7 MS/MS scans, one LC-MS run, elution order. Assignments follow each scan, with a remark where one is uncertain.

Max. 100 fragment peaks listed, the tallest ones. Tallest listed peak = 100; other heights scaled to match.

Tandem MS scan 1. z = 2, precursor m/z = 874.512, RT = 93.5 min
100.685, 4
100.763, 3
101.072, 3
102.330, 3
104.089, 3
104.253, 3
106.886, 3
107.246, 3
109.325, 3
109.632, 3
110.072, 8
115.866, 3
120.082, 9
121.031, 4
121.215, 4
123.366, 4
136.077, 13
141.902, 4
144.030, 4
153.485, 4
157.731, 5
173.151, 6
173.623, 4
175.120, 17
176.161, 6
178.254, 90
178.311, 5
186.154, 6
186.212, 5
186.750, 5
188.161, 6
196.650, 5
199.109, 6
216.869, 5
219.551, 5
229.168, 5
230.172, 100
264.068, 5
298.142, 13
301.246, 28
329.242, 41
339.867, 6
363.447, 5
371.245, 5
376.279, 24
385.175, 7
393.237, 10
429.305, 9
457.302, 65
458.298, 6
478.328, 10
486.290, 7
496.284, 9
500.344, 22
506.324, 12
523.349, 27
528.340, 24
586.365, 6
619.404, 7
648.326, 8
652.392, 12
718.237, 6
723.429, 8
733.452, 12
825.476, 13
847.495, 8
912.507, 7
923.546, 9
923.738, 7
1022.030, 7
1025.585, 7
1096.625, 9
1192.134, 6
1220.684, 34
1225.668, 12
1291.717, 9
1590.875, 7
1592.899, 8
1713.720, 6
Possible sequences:
1) [TMT6plex]-VQAPAESLAEFK[TMT6plex] (near certain)
Annotated peaks: 230.172 [cleaved tag]; 457.302 [b2]; 329.242 [b1]; 1220.684 [y9]; 301.246 [a1]; 523.349 [y2]; 528.340 [b3]; 376.279 [y1]; 500.344 [a3]; 298.142 [PAE internal]; 825.476 [b6]; 1225.668 [b10]; 652.392 [y3]; 506.324 [y2-NH3]; 1096.625 [b9]; 120.082 [imm F]; 923.546 [y6]; 429.305 [a2]; 1291.717 [y10]; 723.429 [y4]; 1025.585 [b8]; 912.507 [b7]; 385.175 [PAES internal]; 101.072 [imm Q]

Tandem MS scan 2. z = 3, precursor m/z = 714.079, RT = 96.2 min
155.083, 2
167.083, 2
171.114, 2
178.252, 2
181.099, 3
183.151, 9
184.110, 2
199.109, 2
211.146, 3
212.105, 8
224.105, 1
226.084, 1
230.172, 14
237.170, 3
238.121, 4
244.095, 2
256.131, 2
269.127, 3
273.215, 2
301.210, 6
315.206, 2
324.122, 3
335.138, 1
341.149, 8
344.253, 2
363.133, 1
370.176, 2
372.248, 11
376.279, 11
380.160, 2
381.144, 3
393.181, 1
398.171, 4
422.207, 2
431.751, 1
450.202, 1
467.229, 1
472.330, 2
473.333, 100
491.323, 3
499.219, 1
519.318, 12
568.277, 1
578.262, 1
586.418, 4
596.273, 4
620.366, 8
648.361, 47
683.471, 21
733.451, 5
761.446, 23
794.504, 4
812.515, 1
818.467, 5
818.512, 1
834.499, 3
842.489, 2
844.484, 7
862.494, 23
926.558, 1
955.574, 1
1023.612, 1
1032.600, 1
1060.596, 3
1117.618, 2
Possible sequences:
1) [TMT6plex]-AAFEITPTGPNQ[Deamidated]PIPK[TMT6plex] (very likely)
2) [TMT6plex]-AAFEITPTGPN[Deamidated]QPIPK[TMT6plex] (long shot)
Annotated peaks, assuming the first: 473.333 [y2]; 648.361 [b4]; 761.446 [b5]; 862.494 [b6]; 683.471 [y4]; 230.172 [cleaved tag]; 519.318 [b3]; 376.279 [y1]; 372.248 [b2]; 183.151 [PI-CO internal]; 212.105 [PN internal]; 620.366 [a4]; 341.149 [PNQ[Deamidated] internal]; 844.484 [b6-H2O]; 301.210 [b1]; 733.451 [a5]; 238.121 [PTG-H2O internal]; 596.273 [PTGPNQ[Deamidated] internal]; 586.418 [y3]; 398.171 [GPNQ[Deamidated] internal]; 491.323 [a3]; 269.127 [GPN internal]; 834.499 [a6]; 237.170 [y2++]; 1060.596 [b8]; 181.099 [TP-H2O internal]; 211.146 [PI internal]; 273.215 [a1]; 344.253 [a2]; 171.114 [TP-CO internal]; 244.095 [NQ[Deamidated] internal]; 1117.618 [b9]; 155.083 [GP internal]; 370.176 [TGPN internal]; 199.109 [TP internal]; 184.110 [PN-CO internal]; 256.131 [PTG internal]; 812.515 [y5]; 467.229 [PTGPN internal]; 926.558 [y6]; 1023.612 [y7]; 1032.600 [a8]

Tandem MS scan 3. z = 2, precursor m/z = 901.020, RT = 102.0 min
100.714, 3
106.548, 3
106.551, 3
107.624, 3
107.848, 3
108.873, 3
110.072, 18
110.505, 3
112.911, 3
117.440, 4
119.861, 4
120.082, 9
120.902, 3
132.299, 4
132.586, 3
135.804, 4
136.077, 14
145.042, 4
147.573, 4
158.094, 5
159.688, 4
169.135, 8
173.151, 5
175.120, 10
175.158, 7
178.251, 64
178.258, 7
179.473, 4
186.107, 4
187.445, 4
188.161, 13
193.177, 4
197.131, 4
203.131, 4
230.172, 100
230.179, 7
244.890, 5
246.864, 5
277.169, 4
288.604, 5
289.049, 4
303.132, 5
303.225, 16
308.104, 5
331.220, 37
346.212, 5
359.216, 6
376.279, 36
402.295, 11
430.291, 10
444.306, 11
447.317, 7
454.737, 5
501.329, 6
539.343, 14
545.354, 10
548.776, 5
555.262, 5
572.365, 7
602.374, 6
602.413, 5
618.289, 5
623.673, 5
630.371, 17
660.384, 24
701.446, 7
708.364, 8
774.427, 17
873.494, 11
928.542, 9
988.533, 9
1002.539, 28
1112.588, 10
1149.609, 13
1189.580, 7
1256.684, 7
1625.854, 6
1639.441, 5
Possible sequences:
1) [TMT6plex]-TLTDNVEFLYK[TMT6plex] (near certain)
Annotated peaks: 230.172 [cleaved tag]; 331.220 [b1]; 376.279 [y1]; 1002.539 [b7]; 660.384 [b4]; 774.427 [b5]; 303.225 [a1]; 539.343 [y2]; 136.077 [imm Y]; 1149.609 [b8]; 873.494 [b6]; 444.306 [b2]; 545.354 [b3]; 928.542 [y5]; 120.082 [imm F]; 1256.684 [y8]

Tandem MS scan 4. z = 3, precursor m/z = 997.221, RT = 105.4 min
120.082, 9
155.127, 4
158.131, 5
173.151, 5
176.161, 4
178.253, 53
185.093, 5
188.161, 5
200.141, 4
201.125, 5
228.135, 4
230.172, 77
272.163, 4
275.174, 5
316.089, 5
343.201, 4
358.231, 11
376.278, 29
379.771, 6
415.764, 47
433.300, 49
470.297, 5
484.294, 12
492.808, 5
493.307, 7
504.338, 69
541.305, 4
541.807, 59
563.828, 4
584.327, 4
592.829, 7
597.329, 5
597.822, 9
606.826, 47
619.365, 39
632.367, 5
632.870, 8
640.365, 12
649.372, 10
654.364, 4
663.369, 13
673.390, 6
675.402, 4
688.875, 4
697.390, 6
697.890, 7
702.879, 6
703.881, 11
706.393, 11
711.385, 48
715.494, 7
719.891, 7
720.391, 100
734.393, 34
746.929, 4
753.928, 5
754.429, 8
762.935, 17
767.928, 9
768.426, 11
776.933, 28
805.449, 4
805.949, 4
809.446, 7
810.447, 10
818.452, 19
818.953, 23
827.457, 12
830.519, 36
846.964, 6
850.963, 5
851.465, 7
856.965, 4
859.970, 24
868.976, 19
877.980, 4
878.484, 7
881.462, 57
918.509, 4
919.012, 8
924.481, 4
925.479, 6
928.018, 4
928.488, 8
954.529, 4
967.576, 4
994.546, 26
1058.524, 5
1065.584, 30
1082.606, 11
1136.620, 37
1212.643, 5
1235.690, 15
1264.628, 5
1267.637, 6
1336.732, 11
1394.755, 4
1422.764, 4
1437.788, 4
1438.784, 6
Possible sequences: not identified

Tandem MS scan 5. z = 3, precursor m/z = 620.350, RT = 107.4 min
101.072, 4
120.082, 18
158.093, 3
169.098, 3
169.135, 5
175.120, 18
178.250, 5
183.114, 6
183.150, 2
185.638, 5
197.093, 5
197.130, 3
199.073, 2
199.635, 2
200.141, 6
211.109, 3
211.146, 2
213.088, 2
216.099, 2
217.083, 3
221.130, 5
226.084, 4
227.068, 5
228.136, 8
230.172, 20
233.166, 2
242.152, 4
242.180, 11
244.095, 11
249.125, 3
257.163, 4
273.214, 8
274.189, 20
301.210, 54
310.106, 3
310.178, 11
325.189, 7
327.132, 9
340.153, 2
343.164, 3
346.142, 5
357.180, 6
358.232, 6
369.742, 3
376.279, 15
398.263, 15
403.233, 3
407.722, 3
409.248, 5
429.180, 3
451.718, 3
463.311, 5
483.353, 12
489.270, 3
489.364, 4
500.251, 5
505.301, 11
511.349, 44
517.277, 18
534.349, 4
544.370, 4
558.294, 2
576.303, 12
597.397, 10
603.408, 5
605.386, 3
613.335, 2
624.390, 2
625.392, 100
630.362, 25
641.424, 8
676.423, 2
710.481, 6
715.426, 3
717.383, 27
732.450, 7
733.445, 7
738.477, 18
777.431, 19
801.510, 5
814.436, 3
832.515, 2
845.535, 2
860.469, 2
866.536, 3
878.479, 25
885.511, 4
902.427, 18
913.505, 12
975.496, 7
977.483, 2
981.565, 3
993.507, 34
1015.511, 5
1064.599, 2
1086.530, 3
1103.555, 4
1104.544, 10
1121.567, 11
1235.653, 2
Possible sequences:
1) [TMT6plex]-APINLQDTFLNQ[Deamidated]VR (near certain)
Annotated peaks: 625.392 [b4]; 301.210 [b1]; 511.349 [b3]; 993.507 [y8]; 878.479 [y7]; 630.362 [y5]; 274.189 [y2]; 230.172 [cleaved tag]; 777.431 [y6]; 175.120 [y1]; 738.477 [b5]; 517.277 [y4]; 120.082 [imm F]; 398.263 [b2]; 483.353 [a3]; 244.095 [QD internal]; 1121.567 [y9]; 1104.544 [y9-NH3]; 597.397 [a4]; 273.214 [a1]; 228.136 [IN internal]; 975.496 [y8-H2O]; 325.189 [PIN internal]; 710.481 [a5]; 200.141 [IN-CO internal]; 357.180 [LQD internal]; 500.251 [y4-NH3]; 221.130 [TF-CO internal]; 257.163 [y2-NH3]; 101.072 [imm Q]; 242.152 [LQ internal]; 1103.555 [y9-H2O]; 403.233 [y3]; 343.164 [NQ[Deamidated]V internal]; 158.093 [y1-NH3]; 866.536 [b6]; 981.565 [b7]; 217.083 [DT internal]; 249.125 [TF internal]; 1064.599 [b8-H2O]; 183.150 [PI-CO internal]; 613.335 [y5-NH3]; 199.073 [DT-H2O internal]; 216.099 [QD-CO internal]; 860.469 [y7-H2O]; 211.146 [PI internal]

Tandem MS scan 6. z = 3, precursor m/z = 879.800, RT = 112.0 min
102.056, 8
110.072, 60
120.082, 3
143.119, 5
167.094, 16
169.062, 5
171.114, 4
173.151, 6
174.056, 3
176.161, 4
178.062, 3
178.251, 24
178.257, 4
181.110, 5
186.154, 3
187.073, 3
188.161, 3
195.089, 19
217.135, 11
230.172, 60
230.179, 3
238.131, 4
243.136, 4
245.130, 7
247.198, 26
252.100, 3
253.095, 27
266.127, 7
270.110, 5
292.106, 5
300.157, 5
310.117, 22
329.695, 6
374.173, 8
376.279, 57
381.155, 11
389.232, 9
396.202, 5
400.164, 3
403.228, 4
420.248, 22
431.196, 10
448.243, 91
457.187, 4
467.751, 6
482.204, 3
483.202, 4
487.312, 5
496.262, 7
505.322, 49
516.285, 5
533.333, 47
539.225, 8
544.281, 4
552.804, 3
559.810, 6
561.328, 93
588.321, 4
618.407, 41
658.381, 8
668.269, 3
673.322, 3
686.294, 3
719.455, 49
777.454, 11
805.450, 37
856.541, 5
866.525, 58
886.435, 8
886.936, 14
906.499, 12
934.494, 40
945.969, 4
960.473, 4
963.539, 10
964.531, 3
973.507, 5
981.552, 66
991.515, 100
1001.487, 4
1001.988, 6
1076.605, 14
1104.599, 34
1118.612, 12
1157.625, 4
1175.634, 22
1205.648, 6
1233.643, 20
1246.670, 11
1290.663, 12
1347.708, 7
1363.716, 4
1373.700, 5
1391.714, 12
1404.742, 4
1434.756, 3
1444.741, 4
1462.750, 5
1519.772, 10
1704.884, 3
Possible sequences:
1) [TMT6plex]-W[Dioxidation]LPFEGLEGTAGHDFTLEK[TMT6plex] (very likely)
Annotated peaks: 991.515 [b6]; 561.328 [b2]; 448.243 [b1]; 981.552 [y6]; 110.072 [imm H]; 230.172 [cleaved tag]; 866.525 [y5]; 376.279 [y1]; 505.322 [y2]; 719.455 [y4]; 533.333 [a2]; 618.407 [y3]; 934.494 [b5]; 805.450 [b4]; 1104.599 [b7]; 253.095 [HD internal]; 310.117 [GHD internal]; 420.248 [a1]; 1175.634 [y8]; 1233.643 [b8]; 195.089 [GH internal]; 167.094 [GH-CO internal]; 1076.605 [a7]; 886.936 [b14++ isotope]; 1290.663 [b9]; 1391.714 [b10]; 906.499 [a5]; 1118.612 [y7]; 777.454 [a4]; 381.155 [AGHD internal]; 217.135 [PF-CO internal]; 1246.670 [y9]; 1519.772 [b12]; 963.539 [y6-H2O]; 431.196 [PFEG internal]; 886.435 [b14++]; 658.381 [b3]; 374.173 [PFE internal]; 102.056 [imm E]; 245.130 [PF internal]; 266.127 [AGH internal]; 1205.648 [a8]; 1001.988 [b16-H2O++ isotope]; 559.810 [y7++]; 1462.750 [b11]; 1373.700 [b10-H2O]; 169.062 [EG-H2O internal]; 487.312 [y2-H2O]; 143.119 [GL-CO internal]; 300.157 [EGL internal]; 973.507 [b6-H2O]; 1404.742 [y11]; 1363.716 [a10]; 171.114 [GL internal]; 1157.625 [y8-H2O]; 588.321 [y8++]; 544.281 [PFEGL internal]; 457.187 [GHDF internal]; 1444.741 [b11-H2O]; 243.136 [LE internal]; 1001.487 [b16-H2O++]; 964.531 [y6-NH3]; 673.322 [PFEGLE internal]; 120.082 [imm F]; 400.164 [HDF internal]; 187.073 [EG internal]; 1434.756 [a11]

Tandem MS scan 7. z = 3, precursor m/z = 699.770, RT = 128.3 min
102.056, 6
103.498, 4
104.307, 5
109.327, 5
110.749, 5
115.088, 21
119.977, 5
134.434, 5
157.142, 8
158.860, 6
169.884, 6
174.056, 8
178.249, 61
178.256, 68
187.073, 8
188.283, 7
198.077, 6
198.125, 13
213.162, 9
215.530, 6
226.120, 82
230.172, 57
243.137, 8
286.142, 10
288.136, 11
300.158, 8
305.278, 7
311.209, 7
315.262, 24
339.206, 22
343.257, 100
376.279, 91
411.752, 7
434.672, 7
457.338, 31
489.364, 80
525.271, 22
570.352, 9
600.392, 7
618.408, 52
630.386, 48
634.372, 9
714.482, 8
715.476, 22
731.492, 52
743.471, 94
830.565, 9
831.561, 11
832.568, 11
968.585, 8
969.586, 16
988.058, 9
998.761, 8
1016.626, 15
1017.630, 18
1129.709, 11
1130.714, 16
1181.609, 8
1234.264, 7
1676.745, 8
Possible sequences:
1) [TMT6plex]-IPW[Trp->Kynurenin]IPQLGEVLEIK[TMT6plex] (very likely)
Annotated peaks: 343.257 [b1]; 743.471 [b4]; 376.279 [y1]; 226.120 [PQ internal]; 489.364 [y2]; 230.172 [cleaved tag]; 731.492 [y4]; 618.408 [y3]; 630.386 [b3]; 315.262 [a1]; 715.476 [a4]; 339.206 [IPQ internal]; 525.271 [PQLGE internal]; 1017.630 [y7 isotope]; 1016.626 [y7]; 198.125 [PQ-CO internal]; 1129.709 [y8]; 288.136 [PW[Trp->Kynurenin] internal]; 286.142 [GEV internal]; 213.162 [VL internal]; 830.565 [y5]; 243.137 [LE internal]; 968.585 [b6]; 300.158 [LGE internal]; 187.073 [GE internal]; 600.392 [y3-H2O]; 102.056 [imm E]

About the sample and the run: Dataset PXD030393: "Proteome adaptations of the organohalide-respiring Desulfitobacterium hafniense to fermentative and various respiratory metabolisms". This one is from Desulfitobacterium hafniense DCB-2. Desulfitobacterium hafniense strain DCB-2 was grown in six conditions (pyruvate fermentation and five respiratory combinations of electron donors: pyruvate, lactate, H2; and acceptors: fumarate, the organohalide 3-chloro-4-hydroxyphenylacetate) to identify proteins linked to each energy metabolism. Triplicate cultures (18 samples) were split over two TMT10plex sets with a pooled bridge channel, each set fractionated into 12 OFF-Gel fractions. Experimental condition: strain: DCB-2; material: cells; extract: OFF-Gel peptide fraction; fraction: 02. The peptides result from digestion with trypsin. Fragmentation by HCD; spectra measured on Orbitrap Fusion Lumos.